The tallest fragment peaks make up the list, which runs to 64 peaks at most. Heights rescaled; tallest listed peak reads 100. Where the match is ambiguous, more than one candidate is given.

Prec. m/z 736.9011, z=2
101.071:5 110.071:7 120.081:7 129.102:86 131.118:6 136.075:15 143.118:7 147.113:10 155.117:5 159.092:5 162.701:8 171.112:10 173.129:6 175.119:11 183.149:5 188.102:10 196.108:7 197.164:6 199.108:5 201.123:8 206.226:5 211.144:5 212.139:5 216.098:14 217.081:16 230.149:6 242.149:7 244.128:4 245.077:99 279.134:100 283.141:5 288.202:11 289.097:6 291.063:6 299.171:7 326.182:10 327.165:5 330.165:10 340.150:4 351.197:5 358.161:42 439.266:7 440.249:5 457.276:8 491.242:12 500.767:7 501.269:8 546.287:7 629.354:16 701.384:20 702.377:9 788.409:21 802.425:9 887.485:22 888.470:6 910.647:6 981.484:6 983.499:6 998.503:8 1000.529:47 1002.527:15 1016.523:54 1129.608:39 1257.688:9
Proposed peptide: NTKIEVLEEELR (0.99)
Elemental formula: C63H109N17O23; Calculated mass: 1471.7882 Da; Mass error: -0.4 ppm; Share of listed intensity explained: 25%; Cleavages seen: 8 of 11; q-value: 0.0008; Organism: Homo sapiens
Interpreted peaks: 1016.52 = y(8), 1129.61 = y(9), 887.49 = y(7), 788.41 = y(6), 629.35 = y(10)^2, 216.10 = b(2), 175.12 = y(1), 288.20 = y(2), 188.10 = a(2), 326.18 = b(3)-H2O, 457.28 = b(4), 546.29 = y(4), 439.27 = b(4)-H2O, 440.25 = b(4)-NH3, 327.17 = b(3)-NH3

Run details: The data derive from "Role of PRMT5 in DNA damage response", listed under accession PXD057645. The specimen is from Homo sapiens. Proteins were cut into peptides with trypsin. Instrument: Orbitrap Exploris 240 (fragmentation by HCD).